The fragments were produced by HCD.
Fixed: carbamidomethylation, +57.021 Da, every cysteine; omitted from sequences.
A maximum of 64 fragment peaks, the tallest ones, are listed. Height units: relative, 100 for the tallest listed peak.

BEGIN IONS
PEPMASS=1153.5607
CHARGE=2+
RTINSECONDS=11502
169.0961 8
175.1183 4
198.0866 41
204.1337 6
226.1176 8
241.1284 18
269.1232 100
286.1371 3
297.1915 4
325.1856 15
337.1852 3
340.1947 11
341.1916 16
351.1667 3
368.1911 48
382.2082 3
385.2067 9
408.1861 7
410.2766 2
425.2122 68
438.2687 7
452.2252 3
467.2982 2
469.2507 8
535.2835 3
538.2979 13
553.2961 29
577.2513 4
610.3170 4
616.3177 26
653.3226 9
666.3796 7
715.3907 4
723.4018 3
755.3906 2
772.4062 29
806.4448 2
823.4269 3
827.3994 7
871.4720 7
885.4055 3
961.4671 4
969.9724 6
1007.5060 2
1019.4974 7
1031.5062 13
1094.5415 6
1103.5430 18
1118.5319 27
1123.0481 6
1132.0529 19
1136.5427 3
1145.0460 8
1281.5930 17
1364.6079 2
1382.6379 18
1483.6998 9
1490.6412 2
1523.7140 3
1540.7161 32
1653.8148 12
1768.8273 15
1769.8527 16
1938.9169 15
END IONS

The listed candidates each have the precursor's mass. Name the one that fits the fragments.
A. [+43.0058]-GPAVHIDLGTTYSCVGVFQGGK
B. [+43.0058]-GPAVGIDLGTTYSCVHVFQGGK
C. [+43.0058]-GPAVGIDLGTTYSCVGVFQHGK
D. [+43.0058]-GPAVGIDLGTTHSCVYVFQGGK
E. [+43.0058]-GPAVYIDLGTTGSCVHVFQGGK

Option C, [+43.0058]-GPAVGIDLGTTYSCVGVFQHGK. Matched b and y ions per candidate: 9 for A, 23 for B, 27 for C, 19 for D and 12 for E.

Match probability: 0.99
Labelled peaks: 169.0961 -> internal-PA, 198.0866 -> b2, 204.1337 -> y2, 241.1284 -> a3, 269.1232 -> b3, 286.1371 -> internal-GID, 325.1856 -> internal-PAVG, 340.1947 -> a4, 341.1916 -> y3, 368.1911 -> b4, 385.2067 -> internal-VGID, 425.2122 -> b5, 438.2687 -> internal-PAVGI, 452.2252 -> y4-NH3, 469.2507 -> y4, 538.2979 -> b6, 553.2961 -> internal-PAVGID, 616.3177 -> y5, 653.3226 -> b7, 715.3907 -> y6, 755.3906 -> y7-NH3, 772.4062 -> y7, 823.4269 -> b9, 827.3994 -> y15^2, 871.4720 -> y8, 961.4671 -> y18-NH3^2, 969.9724 -> y18^2, 1007.5060 -> b11-H2O, 1019.4974 -> y19^2, 1031.5062 -> y9, 1094.5415 -> y21-H2O^2, 1103.5430 -> y21^2, 1118.5319 -> y10, 1145.0460 -> p-NH3^2, 1281.5930 -> y11, 1382.6379 -> y12, 1483.6998 -> y13, 1540.7161 -> y14, 1653.8148 -> y15, 1768.8273 -> y16, 1938.9169 -> y18